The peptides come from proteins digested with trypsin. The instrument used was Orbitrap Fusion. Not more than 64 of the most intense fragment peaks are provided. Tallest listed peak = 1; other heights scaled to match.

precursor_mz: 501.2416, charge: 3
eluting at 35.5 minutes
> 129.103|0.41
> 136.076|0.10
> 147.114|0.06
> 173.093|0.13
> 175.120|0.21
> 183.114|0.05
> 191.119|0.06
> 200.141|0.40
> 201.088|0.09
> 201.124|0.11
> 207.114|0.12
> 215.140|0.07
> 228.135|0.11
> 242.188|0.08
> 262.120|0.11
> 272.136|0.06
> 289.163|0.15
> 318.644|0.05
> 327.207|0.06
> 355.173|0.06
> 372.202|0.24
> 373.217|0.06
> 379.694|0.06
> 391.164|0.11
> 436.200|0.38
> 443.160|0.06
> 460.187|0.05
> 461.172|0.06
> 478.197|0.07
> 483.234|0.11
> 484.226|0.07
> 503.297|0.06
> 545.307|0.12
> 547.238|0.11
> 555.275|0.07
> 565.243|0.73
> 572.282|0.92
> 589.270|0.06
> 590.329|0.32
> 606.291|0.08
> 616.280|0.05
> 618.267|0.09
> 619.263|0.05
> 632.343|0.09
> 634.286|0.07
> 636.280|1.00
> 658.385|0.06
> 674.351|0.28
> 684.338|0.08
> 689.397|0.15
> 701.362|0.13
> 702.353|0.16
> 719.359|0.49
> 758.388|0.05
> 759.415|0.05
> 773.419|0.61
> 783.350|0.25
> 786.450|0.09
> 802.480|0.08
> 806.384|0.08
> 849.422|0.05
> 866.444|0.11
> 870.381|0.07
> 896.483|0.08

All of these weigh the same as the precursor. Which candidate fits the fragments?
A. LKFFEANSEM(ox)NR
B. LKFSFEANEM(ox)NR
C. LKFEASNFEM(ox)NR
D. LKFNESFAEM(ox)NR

Candidate D, LKFNESFAEM(ox)NR.

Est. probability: 0.98
Identified fragments: int AE-CO (173.093) | y1 (175.120) | int AE (201.088) | b2 (242.188) | int FN (262.120) | y2-NH3 (272.136) | y2 (289.163) | y5++ (318.644) | y3-CH4SO (372.202) | int FNE (391.164) | y3 (436.200) | int FNES (478.197) | b4 (503.297) | y4 (565.243) | y5-CH4SO (572.282) | y5-H2O (618.267) | b5 (632.343) | y5 (636.280) | b6-H2O (701.362) | b6-NH3 (702.353) | y6 (783.350) | y7-CH4SO (806.384) | b7-NH3 (849.422) | b7 (866.444) | y7 (870.381)